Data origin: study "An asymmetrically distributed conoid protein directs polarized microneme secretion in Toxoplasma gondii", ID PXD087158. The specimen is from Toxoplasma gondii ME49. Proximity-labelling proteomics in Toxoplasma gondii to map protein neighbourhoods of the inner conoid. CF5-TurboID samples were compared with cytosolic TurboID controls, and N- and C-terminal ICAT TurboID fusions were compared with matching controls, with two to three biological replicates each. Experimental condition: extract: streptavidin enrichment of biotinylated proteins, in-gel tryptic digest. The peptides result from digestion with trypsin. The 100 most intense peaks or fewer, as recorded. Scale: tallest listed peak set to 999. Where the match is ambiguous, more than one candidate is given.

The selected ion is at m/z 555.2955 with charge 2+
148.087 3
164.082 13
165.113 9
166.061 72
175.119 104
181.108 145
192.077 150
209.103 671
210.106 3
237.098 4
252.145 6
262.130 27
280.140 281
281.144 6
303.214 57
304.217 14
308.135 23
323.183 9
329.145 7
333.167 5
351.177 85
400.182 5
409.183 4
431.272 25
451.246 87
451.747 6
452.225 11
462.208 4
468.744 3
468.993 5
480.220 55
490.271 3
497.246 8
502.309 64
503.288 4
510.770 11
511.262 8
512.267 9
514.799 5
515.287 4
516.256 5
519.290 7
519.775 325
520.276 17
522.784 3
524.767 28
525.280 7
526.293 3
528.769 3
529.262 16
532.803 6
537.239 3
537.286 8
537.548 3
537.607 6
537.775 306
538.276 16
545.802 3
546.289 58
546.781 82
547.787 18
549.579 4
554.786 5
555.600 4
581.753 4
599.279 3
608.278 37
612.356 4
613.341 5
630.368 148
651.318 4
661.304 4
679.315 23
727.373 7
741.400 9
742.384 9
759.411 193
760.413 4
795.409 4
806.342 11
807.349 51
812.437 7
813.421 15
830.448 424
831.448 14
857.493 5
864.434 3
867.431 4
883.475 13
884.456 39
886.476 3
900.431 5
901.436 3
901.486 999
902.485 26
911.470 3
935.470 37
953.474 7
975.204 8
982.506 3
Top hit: AHAAEQAQKR [0.99]
Modified residues: none
Intensity explained: 82%
Bonds covered: 9 of 9
Protein match: HTH La-type RNA-binding domain-containing protein (TGME49_268950, S8G965)
Taxon: Toxoplasma gondii
Observed mass: 1108.576 Da
Order not fixed by the main ion series: none
Marked peaks:
175.119: y1
181.108: a2
209.103: b2
210.106: b2 isotope
252.145: a3
262.130: b3-18
280.140: b3
281.144: b3 isotope
303.214: y2
304.217: y2 isotope
323.183: a4
329.145: internal AEQ
333.167: b4-18
351.177: b4
400.182: internal AAEQ
409.183: internal HAAE
431.272: y3
451.246: y8^2+
451.747: y8^2+ isotope
452.225: a5
462.208: b5-18
480.220: b5
502.309: y4
510.770: y9-18^2+
511.262: y9-17^2+
519.775: y9^2+
520.276: y9^2+ isotope
546.289: p-18^2+
546.781: p-17^2+
608.278: b6
613.341: y5-17
630.368: y5
651.318: a7
661.304: b7-18
679.315: b7
741.400: y6-18
742.384: y6-17
759.411: y6
760.413: y6 isotope
812.437: y7-18
813.421: y7-17
830.448: y7
831.448: y7 isotope
883.475: y8-18
884.456: y8-17
901.486: y8
902.485: y8 isotope
935.470: b9